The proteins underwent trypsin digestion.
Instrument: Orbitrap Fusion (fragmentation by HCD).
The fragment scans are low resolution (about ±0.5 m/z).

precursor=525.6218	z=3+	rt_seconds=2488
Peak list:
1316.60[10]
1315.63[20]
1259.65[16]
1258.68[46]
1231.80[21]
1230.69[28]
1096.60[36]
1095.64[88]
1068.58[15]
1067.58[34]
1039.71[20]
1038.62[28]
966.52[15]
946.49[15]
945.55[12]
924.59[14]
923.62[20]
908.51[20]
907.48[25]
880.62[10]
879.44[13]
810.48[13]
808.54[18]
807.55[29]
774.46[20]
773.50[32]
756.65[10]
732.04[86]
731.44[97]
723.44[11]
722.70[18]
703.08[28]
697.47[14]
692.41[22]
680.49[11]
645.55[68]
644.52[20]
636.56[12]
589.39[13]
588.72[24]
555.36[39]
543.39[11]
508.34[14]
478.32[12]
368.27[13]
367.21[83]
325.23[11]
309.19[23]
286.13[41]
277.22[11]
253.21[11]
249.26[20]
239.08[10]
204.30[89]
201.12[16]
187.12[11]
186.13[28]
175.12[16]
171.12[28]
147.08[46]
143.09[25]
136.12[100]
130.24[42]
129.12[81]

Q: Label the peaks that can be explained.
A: 147.08 -> y1, 204.30 -> y2, 367.21 -> y3, 697.47 -> y6, 810.48 -> y7, 907.48 -> y8, 588.72 -> y10^2, 645.55 -> y11^2, 703.08 -> y12^2, 731.44 -> y13^2, 171.12 -> b2, 286.13 -> b3, 129.12 -> y1-H2O, 186.13 -> y2-H2O, 478.32 -> y4-H2O, 636.56 -> y11-H2O^2, 143.09 -> a2, 136.12 -> Y immonium, 368.27 -> y3+i

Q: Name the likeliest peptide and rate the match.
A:
#1 LGDLLRPLNSEYGK, 0.99